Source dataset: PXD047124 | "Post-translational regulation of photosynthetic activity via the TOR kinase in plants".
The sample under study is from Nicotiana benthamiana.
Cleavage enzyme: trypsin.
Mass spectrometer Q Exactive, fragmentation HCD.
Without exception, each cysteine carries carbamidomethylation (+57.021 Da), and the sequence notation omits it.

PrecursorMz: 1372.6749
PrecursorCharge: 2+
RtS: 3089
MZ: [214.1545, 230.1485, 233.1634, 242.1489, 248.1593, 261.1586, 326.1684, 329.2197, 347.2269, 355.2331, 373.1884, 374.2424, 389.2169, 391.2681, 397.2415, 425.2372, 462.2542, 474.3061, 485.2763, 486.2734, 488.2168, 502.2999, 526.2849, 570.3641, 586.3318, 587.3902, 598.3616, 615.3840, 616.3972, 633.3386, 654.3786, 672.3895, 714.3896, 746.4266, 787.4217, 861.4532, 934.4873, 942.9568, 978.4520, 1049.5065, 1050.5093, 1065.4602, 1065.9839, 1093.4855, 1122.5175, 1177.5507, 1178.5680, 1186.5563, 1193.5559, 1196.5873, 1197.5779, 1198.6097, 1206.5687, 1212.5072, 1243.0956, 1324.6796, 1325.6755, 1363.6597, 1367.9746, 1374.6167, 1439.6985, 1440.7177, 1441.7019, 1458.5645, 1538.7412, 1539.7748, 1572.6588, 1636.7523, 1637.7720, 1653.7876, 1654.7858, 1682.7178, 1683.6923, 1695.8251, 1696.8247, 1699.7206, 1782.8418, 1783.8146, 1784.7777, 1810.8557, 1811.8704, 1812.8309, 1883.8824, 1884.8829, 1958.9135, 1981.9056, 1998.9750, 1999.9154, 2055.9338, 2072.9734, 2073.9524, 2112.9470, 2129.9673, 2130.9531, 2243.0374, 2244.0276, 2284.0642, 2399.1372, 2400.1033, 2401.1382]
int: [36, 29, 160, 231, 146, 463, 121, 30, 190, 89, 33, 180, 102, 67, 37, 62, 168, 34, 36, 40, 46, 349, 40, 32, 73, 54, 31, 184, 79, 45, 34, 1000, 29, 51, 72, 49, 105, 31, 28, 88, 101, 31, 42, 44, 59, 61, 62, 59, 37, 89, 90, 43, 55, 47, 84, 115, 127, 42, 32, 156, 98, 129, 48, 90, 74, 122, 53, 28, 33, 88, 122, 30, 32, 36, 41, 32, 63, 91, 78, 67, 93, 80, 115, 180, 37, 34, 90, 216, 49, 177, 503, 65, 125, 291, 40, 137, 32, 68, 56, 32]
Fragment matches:
248.16 y2
347.23 y3
462.25 y4
672.39 y6
787.42 y7
934.49 y8
1049.51 y9
1196.59 y10
1324.68 y11
1439.70 y12
1653.79 y14
1782.84 y15
1883.88 y16
2129.97 y18
2243.04 y19
261.16 b2
374.24 b3
502.30 b4
615.38 b5
746.43 b6
861.45 b7
1206.57 b10
1695.83 b14
1810.86 b15
2072.97 b17
230.15 y2-18
329.22 y3-18
654.38 y6-18
1178.57 y10-18
1636.75 y14-17
1981.91 y17-17
2112.95 y18-17
1177.55 y20-17^2
485.28 b4-17
598.36 b5-17
2055.93 b17-17
233.16 a2
474.31 a4
587.39 a5
1363.66 p-18^2
214.15 IQ-28 internal
242.15 IQ internal
326.17 DPL internal
355.23 IQI internal
373.19 QIM internal
389.22 FIQ internal
425.24 PLDV internal
486.27 IQIM internal
488.22 QIMD internal
526.28 PLDVT internal
1050.51 y9+i
1325.68 y11+i
1654.79 y14+i
1696.82 b14+i
1811.87 b15+i
1884.88 y16+i
2130.95 y18+i
Likeliest peptide: LFIQIMDTEDVDKFDFDPLDVTK (99%)
Formula: C125H190N26O41S | Precursor error: +1.8 ppm | Share of listed intensity explained: 67% | Cleavages seen: 19 of 22 | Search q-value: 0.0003